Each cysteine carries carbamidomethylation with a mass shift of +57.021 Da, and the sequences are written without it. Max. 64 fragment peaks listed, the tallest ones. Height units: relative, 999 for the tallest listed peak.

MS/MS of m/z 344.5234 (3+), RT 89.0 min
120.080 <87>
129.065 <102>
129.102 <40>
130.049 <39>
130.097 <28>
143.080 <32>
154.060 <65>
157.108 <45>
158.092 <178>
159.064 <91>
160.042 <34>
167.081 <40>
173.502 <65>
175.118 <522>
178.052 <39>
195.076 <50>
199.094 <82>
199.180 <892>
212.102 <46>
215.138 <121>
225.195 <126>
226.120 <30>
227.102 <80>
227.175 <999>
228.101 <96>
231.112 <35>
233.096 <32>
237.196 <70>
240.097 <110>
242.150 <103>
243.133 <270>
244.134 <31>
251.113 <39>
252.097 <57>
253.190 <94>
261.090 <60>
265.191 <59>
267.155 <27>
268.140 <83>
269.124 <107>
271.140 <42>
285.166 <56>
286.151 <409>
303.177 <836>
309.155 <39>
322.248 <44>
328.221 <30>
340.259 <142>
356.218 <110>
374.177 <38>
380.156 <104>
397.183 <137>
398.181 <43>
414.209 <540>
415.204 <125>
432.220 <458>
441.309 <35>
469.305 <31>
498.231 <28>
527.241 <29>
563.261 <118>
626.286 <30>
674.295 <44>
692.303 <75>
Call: LLIEMEQR [confident, 99%]
Mods: none
Monoisotopic mass: 1030.5481 Da
Matched intensity: 70%
Order not fixed by the main ion series: none
Ion assignments:
m/z 175.118: y1
m/z 303.177: y2
m/z 432.220: y3
m/z 563.261: y4
m/z 692.303: y5
m/z 227.175: b2
m/z 340.259: b3
m/z 469.305: b4
m/z 157.108: y1-H2O
m/z 158.092: y1-NH3
m/z 285.166: y2-H2O
m/z 286.151: y2-NH3
m/z 414.209: y3-H2O
m/z 674.295: y5-H2O
m/z 322.248: b3-H2O
m/z 199.180: a2
m/z 441.309: a4
m/z 215.138: internal IE-CO
m/z 233.096: internal EM-CO
m/z 243.133: internal IE
m/z 261.090: internal EM
m/z 356.218: internal LIE
m/z 374.177: internal IEM

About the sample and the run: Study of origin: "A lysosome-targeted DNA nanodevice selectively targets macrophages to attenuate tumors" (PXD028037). Organism: Mus musculus. Protein digestion was performed with trypsin. Fragmentation: HCD; instrument: Orbitrap Fusion Lumos.